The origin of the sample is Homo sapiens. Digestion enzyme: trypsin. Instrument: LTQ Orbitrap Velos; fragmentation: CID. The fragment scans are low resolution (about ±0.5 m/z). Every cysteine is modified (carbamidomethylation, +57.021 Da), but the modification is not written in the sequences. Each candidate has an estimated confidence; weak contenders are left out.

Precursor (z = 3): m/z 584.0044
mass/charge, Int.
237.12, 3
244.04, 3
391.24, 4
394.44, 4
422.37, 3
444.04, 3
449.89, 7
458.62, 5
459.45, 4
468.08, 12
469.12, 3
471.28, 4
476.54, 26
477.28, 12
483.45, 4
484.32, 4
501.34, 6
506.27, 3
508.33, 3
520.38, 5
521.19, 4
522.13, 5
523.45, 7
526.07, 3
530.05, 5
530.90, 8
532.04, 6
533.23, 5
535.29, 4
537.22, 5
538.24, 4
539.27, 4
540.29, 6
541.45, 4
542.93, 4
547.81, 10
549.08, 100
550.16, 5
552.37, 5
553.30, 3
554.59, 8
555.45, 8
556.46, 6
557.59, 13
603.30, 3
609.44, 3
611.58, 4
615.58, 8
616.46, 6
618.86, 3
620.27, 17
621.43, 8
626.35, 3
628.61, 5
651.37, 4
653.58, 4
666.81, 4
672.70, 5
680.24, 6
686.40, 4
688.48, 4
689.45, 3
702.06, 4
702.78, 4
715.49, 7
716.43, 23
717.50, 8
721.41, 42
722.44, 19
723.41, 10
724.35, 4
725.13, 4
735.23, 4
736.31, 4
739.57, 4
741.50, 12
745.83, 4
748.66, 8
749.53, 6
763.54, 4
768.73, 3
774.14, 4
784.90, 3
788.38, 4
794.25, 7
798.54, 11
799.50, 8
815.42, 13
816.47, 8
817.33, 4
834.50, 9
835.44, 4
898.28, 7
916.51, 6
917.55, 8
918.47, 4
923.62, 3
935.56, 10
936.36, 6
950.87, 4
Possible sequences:
- TR(+10)YTALVTLTTQHVK(+8) (prob. 99%)
PTMs: a heavy SILAC label on R2 and a heavy SILAC label on K15; Molecular formula: C65[13C]12H130N16[15N]6O23; Bond coverage: 7 of 14; Species: Homo sapiens; Measured neutral mass: 1748.991 Da
Assignments: 391.24 y3, 468.08 y8 2+, 620.27 y5, 621.43 y5 13C, 716.43 b6, 717.50 b6 13C, 721.41 y6, 722.44 y6 13C, 798.54 b14 2+, 815.42 b7, 816.47 b7 13C, 834.50 y7, 835.44 y7 13C, 916.51 b8, 935.56 y8